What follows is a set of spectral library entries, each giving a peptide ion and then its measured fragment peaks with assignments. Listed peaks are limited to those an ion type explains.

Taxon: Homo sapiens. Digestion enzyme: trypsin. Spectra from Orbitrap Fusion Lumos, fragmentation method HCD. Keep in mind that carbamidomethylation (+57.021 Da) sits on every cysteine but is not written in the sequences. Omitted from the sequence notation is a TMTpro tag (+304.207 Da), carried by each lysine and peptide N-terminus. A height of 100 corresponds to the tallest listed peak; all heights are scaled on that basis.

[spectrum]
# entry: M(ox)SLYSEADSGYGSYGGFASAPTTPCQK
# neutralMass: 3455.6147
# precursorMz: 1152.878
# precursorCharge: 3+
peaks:
836.461=100 y4, 1135.608=90 y7, 815.428=31 b4, 418.734=26 y4^2+, 451.319=20 y1, 1031.502=18 b6
652.365=18 b3, 568.308=16 y7^2+, 579.378=15 y2, 937.508=15 y5, 1102.539=15 b7, 136.075=14 immonium Y
1217.565=13 b8, 1206.645=12 y8, 902.460=11 b5, 282.144=11 internal PTT-H2O, 1361.619=9 b10, 1524.679=9 b11
1304.597=9 b9, 1293.678=9 y9, 739.408=9 y3, 469.258=7 y5^2+, 120.081=7 immonium F, 751.430=7 b4-CH4SO
1038.549=7 y6, 588.368=6 b3-CH4SO, 452.249=6 b1, 1364.716=5 y10, 460.253=5 y5-H2O^2+, 539.281=4 b2
967.505=4 b6-CH4SO, 604.328=4 y8^2+ iso1, 262.118=4 internal GGF, 278.113=4 internal GYG, 258.090=4 internal PC, 1118.593=4 y7-H2O iso1
300.155=4 internal PTT, 1297.620=3 b10-CH4SO, 1013.493=3 b6-H2O, 1117.596=3 y7-H2O, 365.145=3 internal SGYG, 624.369=3 a3
305.214=3 intact tag, 370.207=3 y3^2+, 1343.613=3 b10-H2O, 1581.702=3 b12, 1275.664=3 y9-H2O, 308.124=3 internal SGY
562.349=3 y2-NH3, 919.498=3 y5-H2O, 603.826=3 y8^2+
Assignment confidence: almost certain, 99%